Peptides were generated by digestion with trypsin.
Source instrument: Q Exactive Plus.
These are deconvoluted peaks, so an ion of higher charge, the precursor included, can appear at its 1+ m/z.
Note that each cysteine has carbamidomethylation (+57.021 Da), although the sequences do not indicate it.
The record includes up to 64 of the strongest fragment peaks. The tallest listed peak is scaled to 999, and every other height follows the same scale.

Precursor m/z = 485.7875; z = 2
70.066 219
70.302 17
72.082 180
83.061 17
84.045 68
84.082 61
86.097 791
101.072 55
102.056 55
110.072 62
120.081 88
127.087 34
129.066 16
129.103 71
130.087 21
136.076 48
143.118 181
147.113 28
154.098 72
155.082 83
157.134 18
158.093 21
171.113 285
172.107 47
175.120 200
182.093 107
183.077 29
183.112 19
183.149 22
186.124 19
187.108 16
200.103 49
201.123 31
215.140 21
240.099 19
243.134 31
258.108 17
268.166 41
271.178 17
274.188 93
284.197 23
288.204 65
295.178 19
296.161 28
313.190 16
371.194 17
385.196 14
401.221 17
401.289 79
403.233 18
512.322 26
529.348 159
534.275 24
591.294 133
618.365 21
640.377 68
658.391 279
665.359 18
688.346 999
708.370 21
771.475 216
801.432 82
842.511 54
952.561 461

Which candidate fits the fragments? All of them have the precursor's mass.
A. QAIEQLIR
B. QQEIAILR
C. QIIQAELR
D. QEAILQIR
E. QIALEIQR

(A)
b and y ion matches: 9 for A, 4 for B, 3 for C, 5 for D and 4 for E.

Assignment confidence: firm
Identified fragments: {"y1": 175.120, "y2": 288.204, "y3": 401.289, "y4": 529.348, "y5": 658.391, "y6": 771.475, "y7": 842.511, "b2": 200.103, "b3": 313.190, "y1-17": 158.093, "y2-17": 271.178, "y4-17": 512.322, "y5-18": 640.377, "b2-18": 182.093, "b2-17": 183.077, "b3-18": 295.178, "b3-17": 296.161, "b6-18": 665.359, "a1": 101.072, "a2": 172.107, "IEQ internal": 371.194, "E-18 immonium": 84.045, "L/I immonium": 86.097, "E immonium": 102.056}